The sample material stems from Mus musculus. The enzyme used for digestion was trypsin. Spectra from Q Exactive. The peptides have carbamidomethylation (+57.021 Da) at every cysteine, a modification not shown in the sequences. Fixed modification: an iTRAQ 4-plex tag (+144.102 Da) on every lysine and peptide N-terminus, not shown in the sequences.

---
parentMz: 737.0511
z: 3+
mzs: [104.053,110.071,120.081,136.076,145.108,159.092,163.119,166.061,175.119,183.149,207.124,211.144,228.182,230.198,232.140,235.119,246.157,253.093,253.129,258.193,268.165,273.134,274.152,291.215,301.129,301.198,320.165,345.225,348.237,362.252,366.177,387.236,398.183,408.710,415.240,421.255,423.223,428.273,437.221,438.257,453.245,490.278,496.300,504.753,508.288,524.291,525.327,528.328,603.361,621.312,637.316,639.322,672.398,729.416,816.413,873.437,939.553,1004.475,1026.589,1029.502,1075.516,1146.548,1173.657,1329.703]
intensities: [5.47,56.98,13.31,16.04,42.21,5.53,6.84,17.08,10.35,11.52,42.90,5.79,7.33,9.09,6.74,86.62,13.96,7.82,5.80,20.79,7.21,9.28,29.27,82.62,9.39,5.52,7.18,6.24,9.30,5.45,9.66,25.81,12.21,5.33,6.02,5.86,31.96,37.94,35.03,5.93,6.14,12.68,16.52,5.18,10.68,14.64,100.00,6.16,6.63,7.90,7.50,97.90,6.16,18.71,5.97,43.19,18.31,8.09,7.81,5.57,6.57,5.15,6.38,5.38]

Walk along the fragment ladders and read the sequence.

Given a precursor m/z of 737.0511 and a charge of 3+, the neutral mass equals 2208.131 Da.

The y series goes from the C-terminus, and its starting value is water plus a proton (19.018):
y1 291.215: +272.197 = K(+144.10)
y2 428.273: +137.058 = H
y3 525.327: +97.054 = P
y4 672.398: +147.071 = F
y5 729.416: +57.018 = G
y7 939.553: +210.137 = possibly L/I + P
y8 1026.589: +87.036 = S
y9 1173.657: +147.068 = F
MH+ minus the last y ion: 1035.48 = a gap (residues unknown)

For the b series, read from the N-terminus and start from a proton (1.007):
b1 274.152: +273.145 = E with the terminal +144.10
b2 387.236: +113.084 = L/I
b3 524.291: +137.055 = H
b4 639.322: +115.031 = D
b6 873.437: +234.115 = possibly A + Y, or F + S, or H + P

Given the precursor mass, the b ion at 873.437 and the y ion at 1173.657 break bonds that are 163.05 apart: Y

Together the steps give ELHD[234.115 Da]YFS[210.137 Da]GFPHK, with each open stretch written as its mass. Mass does not tell L from I, so L stands for either.

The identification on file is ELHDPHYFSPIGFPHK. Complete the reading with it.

PH accounts for the 234.115 gap (calc. 234.112).
PI accounts for the 210.137 gap (calc. 210.137).
Calculated mass 2208.136 Da; observed 2208.131 Da.

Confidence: 0.99
Fragment matches: 291.22 [y1], 428.27 [y2], 525.33 [y3], 672.40 [y4], 729.42 [y5], 939.55 [y7], 1026.59 [y8], 1173.66 [y9], 274.15 [b1], 387.24 [b2], 524.29 [b3], 639.32 [b4], 320.17 [b4++], 873.44 [b6], 437.22 [b6++], 621.31 [b4-H2O], 246.16 [a1], 496.30 [a3], 183.15 [internal-PI-CO], 207.12 [internal-PH-CO], 211.14 [internal-PI], 235.12 [internal-PH], 253.09 [internal-HD], 268.17 [internal-PIG], 273.13 [internal-HY-CO], 301.13 [internal-HY], 366.18 [internal-LHD], 398.18 [internal-PHY], 110.07 [immonium H], 120.08 [immonium F], 136.08 [immonium Y], 145.11 [cleaved tag]